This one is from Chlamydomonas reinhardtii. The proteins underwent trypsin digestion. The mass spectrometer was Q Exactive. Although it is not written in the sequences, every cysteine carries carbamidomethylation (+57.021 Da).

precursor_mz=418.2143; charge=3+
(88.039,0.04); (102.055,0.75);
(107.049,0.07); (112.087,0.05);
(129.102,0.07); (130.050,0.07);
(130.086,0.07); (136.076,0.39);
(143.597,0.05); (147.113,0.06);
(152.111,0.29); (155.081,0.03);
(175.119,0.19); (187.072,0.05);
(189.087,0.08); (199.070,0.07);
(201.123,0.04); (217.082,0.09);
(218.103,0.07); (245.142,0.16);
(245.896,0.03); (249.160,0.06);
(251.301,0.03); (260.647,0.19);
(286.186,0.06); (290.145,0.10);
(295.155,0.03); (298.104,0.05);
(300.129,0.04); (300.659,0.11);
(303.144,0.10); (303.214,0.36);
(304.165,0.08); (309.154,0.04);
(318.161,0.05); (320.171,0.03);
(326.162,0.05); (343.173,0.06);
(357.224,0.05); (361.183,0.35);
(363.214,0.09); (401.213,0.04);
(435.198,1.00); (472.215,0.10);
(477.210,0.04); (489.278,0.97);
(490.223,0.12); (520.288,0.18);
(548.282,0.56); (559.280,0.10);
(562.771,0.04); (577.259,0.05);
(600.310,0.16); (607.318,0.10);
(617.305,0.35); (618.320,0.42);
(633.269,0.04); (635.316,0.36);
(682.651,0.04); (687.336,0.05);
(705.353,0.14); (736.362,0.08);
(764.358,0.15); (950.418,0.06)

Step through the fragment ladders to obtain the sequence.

Since the precursor at m/z 418.2143 has charge 3+, its neutral mass is 1251.621 Da.

Take water plus a proton (19.018) as the start and read the y series from the C-terminus:
y1 147.113: +128.095 = K
y2 303.214: +156.101 = R
y? 489.278: +186.064 = possibly W, or A + D, or E + G (order not shown)
y? 618.320: +129.042 = E
y? 705.353: +87.033 = S
Last y ion to whole peptide (MH+): 547.28 = a stretch of undetermined residues

b ladder, read from the N-terminal end, beginning with a proton (1.007):
b2 320.171: +319.164 = possibly R + Y (order not shown)
b3 435.198: +115.027 = D
b4 548.282: +113.084 = L/I
b5 635.316: +87.034 = S
b6 764.358: +129.042 = E
b? 950.418: +186.060 = possibly W, or A + D, or E + G (order not shown)
From the last b ion to the whole peptide (MH+ - H2O): 284.20 = possibly K + R (order not shown)

Sequence with mass gaps: {319.164}DLSE{186.060}RK. L = Leu or Ile.

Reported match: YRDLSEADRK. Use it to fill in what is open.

Gap 319.164 -> YR (319.164)
Gap 186.060 -> AD (186.064)
The whole peptide comes to 1251.621 Da, against 1251.621 measured.

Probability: 0.99
Peak annotations: 435.198 (b3); 489.278 (y4); 102.055 (immonium E); 548.282 (b4); 618.320 (y5); 136.076 (immonium Y); 303.214 (y2); 635.316 (b5); 617.305 (b5-H2O); 152.111 (y2^2); 520.288 (a4); 245.142 (y4^2); 600.310 (y5-H2O); 764.358 (b6); 705.353 (y6); 300.659 (y5-H2O^2); 607.318 (a5); 472.215 (internal EADR); 303.144 (b2-NH3); 217.082 (internal SE); 736.362 (a6); 189.087 (internal SE-CO); 129.102 (y1-H2O); 199.070 (internal SE-H2O); 218.103 (b3^2); 130.086 (y1-NH3); 147.113 (y1); 950.418 (b8); 286.186 (y2-NH3); 343.173 (internal ADR); 112.087 (immonium R-NH3); 318.161 (b5^2); 143.597 (y2-NH3^2); 187.072 (internal AD); 687.336 (y6-H2O); 401.213 (y3-NH3); 201.123 (internal LS); 88.039 (immonium D); 309.154 (b5-H2O^2); 320.171 (b2)